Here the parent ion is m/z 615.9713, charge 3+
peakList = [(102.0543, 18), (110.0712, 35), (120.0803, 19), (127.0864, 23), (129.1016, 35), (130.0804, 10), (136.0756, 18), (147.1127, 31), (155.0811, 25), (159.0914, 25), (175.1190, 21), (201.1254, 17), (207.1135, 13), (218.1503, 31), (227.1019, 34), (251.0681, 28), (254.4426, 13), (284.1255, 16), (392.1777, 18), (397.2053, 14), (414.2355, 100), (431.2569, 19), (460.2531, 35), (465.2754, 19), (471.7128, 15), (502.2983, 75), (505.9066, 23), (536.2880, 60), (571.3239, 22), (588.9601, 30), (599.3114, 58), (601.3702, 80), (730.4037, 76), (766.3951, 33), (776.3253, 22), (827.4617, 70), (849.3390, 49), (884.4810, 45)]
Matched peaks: 147.1127 = y1+ +K; 218.1503 = y2+ +A; 431.2569 = y4+ +NV; 502.2983 = y5+ +A; 601.3702 = y6+ +V; 730.4037 = y7+ +E; 827.4617 = y8+ +P; 414.2355 = y8++; 884.4810 = y9+ +G; 849.3390 = b8+; 129.1016 = y1-H2O+; 201.1254 = y2-NH3+; 127.0864 = internal GP-CO; 155.0811 = internal GP; 227.1019 = internal PE; 284.1255 = internal GPE; 397.2053 = internal LGPE; 102.0543 = imm E; 110.0712 = imm H; 120.0803 = imm F
Best hit: GSVTFHC[Methylthio]ALGPEVANVAK - 0.99
Chemical formula: C80H128N22O24S2 | Theoretical neutral mass: 1844.8913 Da | Error: +0.4 ppm | Intensity explained: 64% | Bonds covered: 9 of 17 | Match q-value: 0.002 | Source protein: Polymeric immunoglobulin receptor (PIGR, P01833) | Location: 251-268 | Organism: Homo sapiens | Observed mass: 1844.892 Da

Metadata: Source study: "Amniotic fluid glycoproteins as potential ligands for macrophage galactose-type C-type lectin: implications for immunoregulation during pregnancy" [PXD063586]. Source organism: Homo sapiens. The study tests whether human amniotic fluid glycoproteins bind the macrophage galactose-type C-type lectin (MGL, CLEC10A), a possible immunoregulatory route during pregnancy. Amniotic fluid proteins were isolated by MGL pull-down and by the GalNAc-binding lectins WFL and VVL, and identified by LC-MS/MS. MGL-isolated proteins were also separated by gel into fractions. Sample conditions: material: amniotic fluid. Digestion was done with trypsin. The instrument used was Orbitrap Exploris 480.